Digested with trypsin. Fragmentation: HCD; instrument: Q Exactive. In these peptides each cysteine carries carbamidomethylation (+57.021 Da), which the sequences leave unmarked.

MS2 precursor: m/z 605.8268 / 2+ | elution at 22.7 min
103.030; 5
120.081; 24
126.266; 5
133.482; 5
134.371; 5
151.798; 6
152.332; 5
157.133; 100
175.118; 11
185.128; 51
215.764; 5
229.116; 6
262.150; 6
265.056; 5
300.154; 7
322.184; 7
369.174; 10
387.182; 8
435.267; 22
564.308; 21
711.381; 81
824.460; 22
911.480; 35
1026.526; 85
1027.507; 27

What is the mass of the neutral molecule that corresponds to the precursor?
1209.639 Da, obtained as 2 × (m/z − 1.00728).

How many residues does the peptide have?
Residues: 10.

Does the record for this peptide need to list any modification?
None.

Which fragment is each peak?
175.118: y1 +R
322.184: y2 +F
435.267: y3 +I
564.308: y4 +E
711.381: y5 +F
824.460: y6 +I
911.480: y7 +S
1026.526: y8 +D
185.128: b2 +AL
300.154: b3 +D
387.182: b4 +S
369.174: b4-18
157.133: a2
229.116: internal-LD
120.081: imm F

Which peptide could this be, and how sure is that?
ALDSIFEIFR
Estimated probability: 0.99

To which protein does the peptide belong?
Protein pianissimo A (piaA, O77203, Dictyostelium discoideum), residues 342 to 351.

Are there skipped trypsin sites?
Missed sites: 0.